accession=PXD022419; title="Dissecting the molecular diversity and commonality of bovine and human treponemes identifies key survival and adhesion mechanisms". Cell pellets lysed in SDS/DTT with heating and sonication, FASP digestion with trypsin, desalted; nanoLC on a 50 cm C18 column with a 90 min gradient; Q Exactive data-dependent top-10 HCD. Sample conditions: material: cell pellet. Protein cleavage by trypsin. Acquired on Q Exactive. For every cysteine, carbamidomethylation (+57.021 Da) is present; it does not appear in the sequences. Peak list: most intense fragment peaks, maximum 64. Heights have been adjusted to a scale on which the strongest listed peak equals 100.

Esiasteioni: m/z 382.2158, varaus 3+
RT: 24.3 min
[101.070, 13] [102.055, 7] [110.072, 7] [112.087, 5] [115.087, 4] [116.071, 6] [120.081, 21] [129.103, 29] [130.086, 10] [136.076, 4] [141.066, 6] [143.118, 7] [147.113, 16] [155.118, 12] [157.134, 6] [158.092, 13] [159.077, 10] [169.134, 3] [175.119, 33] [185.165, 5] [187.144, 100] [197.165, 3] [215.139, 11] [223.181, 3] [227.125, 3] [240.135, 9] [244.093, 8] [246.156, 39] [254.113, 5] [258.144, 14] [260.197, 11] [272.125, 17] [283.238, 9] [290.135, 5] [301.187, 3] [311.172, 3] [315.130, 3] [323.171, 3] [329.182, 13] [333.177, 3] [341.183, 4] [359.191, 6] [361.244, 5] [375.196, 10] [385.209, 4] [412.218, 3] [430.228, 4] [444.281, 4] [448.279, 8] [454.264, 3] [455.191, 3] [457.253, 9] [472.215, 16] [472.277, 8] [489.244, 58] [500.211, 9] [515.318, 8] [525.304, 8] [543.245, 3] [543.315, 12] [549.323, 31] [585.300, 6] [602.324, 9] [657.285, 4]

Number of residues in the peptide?
Its length is 10 residues.

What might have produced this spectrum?
KETIAINEAR, probability 99%

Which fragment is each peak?
y4 (489.244), y2 (246.156), y1 (175.119), y4-17 (472.215), b2 (258.144), y1-17 (158.092), b5 (543.315), y3 (375.196), b2-18 (240.135), y5 (602.324), b5-18 (525.304), a5 (515.318), b4 (472.277), imm. E (102.055), y5-17 (585.300), b3 (359.191), imm. R-17 (112.087), y7-17^2 (385.209), b3-18 (341.183), a4 (444.281), b4-18 (454.264), NEA internal (315.130)